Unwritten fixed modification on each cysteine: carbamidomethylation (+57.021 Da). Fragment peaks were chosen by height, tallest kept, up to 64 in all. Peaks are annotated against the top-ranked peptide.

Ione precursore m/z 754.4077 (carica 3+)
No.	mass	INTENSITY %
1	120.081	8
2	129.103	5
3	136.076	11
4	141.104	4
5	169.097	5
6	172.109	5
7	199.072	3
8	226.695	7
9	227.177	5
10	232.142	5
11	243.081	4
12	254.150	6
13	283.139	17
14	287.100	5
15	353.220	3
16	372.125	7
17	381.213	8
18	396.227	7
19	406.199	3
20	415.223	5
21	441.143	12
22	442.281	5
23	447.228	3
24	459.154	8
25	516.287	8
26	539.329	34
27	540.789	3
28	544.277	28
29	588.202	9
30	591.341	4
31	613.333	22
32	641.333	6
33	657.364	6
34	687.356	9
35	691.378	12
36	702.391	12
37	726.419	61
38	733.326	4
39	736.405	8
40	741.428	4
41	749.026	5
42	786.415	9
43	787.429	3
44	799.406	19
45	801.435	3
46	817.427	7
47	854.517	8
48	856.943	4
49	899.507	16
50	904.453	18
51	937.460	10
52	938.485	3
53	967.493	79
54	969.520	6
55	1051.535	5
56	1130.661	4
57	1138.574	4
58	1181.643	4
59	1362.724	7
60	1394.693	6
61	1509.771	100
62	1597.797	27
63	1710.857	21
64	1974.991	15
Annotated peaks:
254.150  b3-H2O
283.139  PGQ internal
353.220  b4-H2O
396.227  LPGQ internal
516.287  y5
540.789  y11^2
687.356  b7
786.415  b8
799.406  y8
899.507  b9
967.493  y10
1181.643  b12
1362.724  y14
Candidate peptides:
#1 VTAVCGVVLPGQLPAPGELGGNR - 0.90
Mods: only the fixed ones
Formula: C98H165N29O30S
Monoisotopic mass: 2260.1998 Da
Error: +0.7 ppm
Explained intensity: 24%
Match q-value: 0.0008
Taxon: Homo sapiens

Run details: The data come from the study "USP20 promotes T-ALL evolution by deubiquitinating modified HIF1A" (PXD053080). The sample analysed here came from Homo sapiens. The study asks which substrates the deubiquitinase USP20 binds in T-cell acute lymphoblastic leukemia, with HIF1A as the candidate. The digesting enzyme was trypsin. Instrument used: Orbitrap Exploris 480. These are deconvoluted peaks, so an ion of higher charge, the precursor included, can appear at its 1+ m/z.